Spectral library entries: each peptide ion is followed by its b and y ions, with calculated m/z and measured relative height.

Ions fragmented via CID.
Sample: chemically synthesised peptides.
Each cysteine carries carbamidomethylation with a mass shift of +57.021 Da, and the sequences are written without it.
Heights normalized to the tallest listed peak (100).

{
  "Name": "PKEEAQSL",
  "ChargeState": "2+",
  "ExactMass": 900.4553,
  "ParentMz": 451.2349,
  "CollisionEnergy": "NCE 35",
  "mz": [132.102, 219.134, 226.155, 342.172, 347.193, 355.198, 385.688, 418.230, 484.240, 547.272, 555.277, 676.315, 683.336, 770.368, 804.410],
  "i": [6, 62, 13, 8, 8, 8, 53, 11, 21, 2, 19, 9, 100, 19, 6],
  "ion": ["y1", "y2", "b2", "b6++", "y3", "b3", "b7++", "y4", "b4", "y5", "b5", "y6", "b6", "b7", "y7"]
}

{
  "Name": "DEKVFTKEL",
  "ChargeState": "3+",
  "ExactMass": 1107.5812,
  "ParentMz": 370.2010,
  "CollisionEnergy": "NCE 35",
  "mz": [132.102, 187.090, 195.123, 236.624, 245.077, 261.145, 310.158, 319.181, 360.682, 373.172, 389.239, 424.729, 432.763, 472.240, 489.251, 490.287, 497.284, 619.309, 637.356, 736.424],
  "i": [22, 4, 4, 4, 39, 4, 25, 35, 51, 6, 18, 27, 80, 45, 41, 100, 10, 10, 18, 2],
  "ion": ["y1", "b3++", "y3++", "b4++", "b2", "y2", "b5++", "y5++", "b6++", "b3", "y3", "b7++", "y7++", "b4", "b8++", "y4", "y8++", "b5", "y5", "y6"]
}

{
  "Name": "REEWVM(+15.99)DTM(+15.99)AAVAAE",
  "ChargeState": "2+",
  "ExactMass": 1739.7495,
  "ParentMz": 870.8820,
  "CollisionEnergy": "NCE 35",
  "mz": [290.135, 389.203, 415.194, 531.277, 601.273, 605.747, 641.266, 676.784, 678.313, 700.341, 726.318, 761.837, 779.360, 797.355, 847.377, 962.404, 1041.423, 1063.451, 1140.491, 1210.487, 1281.524, 1352.561, 1451.629, 1522.667],
  "i": [3, 4, 1, 2, 2, 2, 7, 32, 3, 8, 64, 100, 6, 98, 7, 3, 3, 3, 2, 5, 5, 13, 21, 2],
  "ion": ["y3", "y4", "b3", "y6", "b4", "b9++", "b10++", "b11++", "y7", "b5", "b12++", "b13++", "y8", "b14++", "b6", "b7", "y10", "b8", "y11", "b9", "b10", "b11", "b12", "b13"]
}

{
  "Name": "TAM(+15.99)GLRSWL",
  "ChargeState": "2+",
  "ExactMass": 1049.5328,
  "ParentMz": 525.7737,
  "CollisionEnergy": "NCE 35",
  "mz": [173.092, 318.181, 320.127, 377.149, 405.213, 439.731, 460.226, 475.250, 490.233, 561.314, 646.334, 674.398, 731.420, 733.366, 878.455, 919.445],
  "i": [7, 6, 3, 2, 6, 100, 81, 8, 10, 28, 18, 6, 43, 11, 33, 12],
  "ion": ["b2", "y2", "b3", "b4", "y3", "y7++", "b8++", "y8++", "b5", "y4", "b6", "y5", "y6", "b7", "y7", "b8"]
}

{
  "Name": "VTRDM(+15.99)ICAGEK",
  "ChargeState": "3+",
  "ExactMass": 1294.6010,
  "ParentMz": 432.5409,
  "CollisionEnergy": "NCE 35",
  "mz": [147.113, 201.123, 236.629, 282.626, 310.147, 333.177, 339.168, 357.224, 366.689, 404.214, 412.686, 446.704, 470.199, 472.251, 482.223, 510.734, 548.250, 564.245, 575.255, 598.774, 619.287, 677.329, 732.371],
  "i": [2, 5, 1, 9, 9, 8, 6, 5, 13, 26, 4, 8, 3, 2, 4, 1, 56, 49, 7, 100, 12, 6, 7],
  "ion": ["y1", "b2", "b4++", "y5++", "b5++", "y3", "y6++", "b3", "b6++", "y4", "y7++", "b7++", "y8++", "b4", "b8++", "b9++", "y9++", "y5", "b10++", "y10++", "b5", "y6", "b6"]
}

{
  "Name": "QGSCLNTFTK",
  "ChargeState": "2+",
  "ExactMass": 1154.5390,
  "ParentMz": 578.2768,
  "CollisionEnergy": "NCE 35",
  "mz": [248.160, 395.229, 442.221, 485.737, 496.277, 546.234, 610.320, 723.404, 883.434, 970.466],
  "i": [20, 30, 20, 20, 50, 10, 100, 40, 10, 10],
  "ion": ["y2", "y3", "y7++", "y8++", "y4", "b5", "y5", "y6", "y7", "y8"]
}

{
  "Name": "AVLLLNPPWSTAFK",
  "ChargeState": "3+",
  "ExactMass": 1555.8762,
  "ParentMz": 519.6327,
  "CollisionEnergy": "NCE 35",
  "mz": [171.113, 284.197, 397.281, 418.719, 467.245, 510.365, 553.298, 580.809, 624.408, 637.351, 693.893, 721.461, 739.377, 818.513, 836.430, 933.483],
  "i": [12, 9, 12, 2, 39, 30, 4, 16, 18, 14, 100, 4, 2, 2, 4, 4],
  "ion": ["b2", "b3", "b4", "y7++", "y8++", "b5", "y5", "y10++", "b6", "y11++", "y12++", "b7", "y6", "b8", "y7", "y8"]
}

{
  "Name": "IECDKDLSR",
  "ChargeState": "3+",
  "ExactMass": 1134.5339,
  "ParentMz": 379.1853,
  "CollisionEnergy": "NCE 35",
  "mz": [175.119, 243.134, 262.151, 309.682, 367.196, 375.235, 437.702, 447.211, 490.262, 511.732, 518.192],
  "i": [2, 17, 6, 4, 8, 2, 4, 67, 5, 100, 2],
  "ion": ["y1", "b2", "y2", "y5++", "y6++", "y3", "b7++", "y7++", "y4", "y8++", "b4"]
}

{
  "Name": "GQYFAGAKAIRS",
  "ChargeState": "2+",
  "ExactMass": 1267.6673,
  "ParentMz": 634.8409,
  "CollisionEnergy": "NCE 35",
  "mz": [186.087, 262.151, 349.151, 351.716, 375.235, 387.235, 412.208, 446.272, 447.727, 460.769, 496.219, 504.269, 542.301, 567.256, 574.367, 582.320, 606.330, 624.278, 645.404, 695.315, 702.426, 773.463, 823.410, 894.447, 920.531, 1007.531, 1083.595],
  "i": [4, 5, 16, 3, 12, 10, 1, 31, 7, 41, 8, 2, 100, 10, 27, 28, 11, 3, 12, 7, 82, 78, 3, 8, 43, 9, 28],
  "ion": ["b2", "y2", "b3", "y7++", "y3", "y8++", "b8++", "y4", "b9++", "y9++", "b4", "b10++", "y10++", "b5", "y5", "b11++", "y11++", "b6", "y6", "b7", "y7", "y8", "b8", "b9", "y9", "b10", "y10"]
}

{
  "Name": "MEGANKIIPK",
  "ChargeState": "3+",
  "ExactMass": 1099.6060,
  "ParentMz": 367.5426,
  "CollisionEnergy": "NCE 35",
  "mz": [235.670, 244.166, 261.090, 299.718, 316.147, 356.739, 357.250, 420.769, 429.231, 470.334, 477.758, 485.290, 631.287, 744.371],
  "i": [4, 2, 15, 1, 1, 7, 25, 77, 1, 4, 4, 100, 5, 1],
  "ion": ["y4++", "y2", "b2", "y5++", "b6++", "y6++", "y3", "y8++", "b8++", "y4", "b9++", "y9++", "b6", "b7"]
}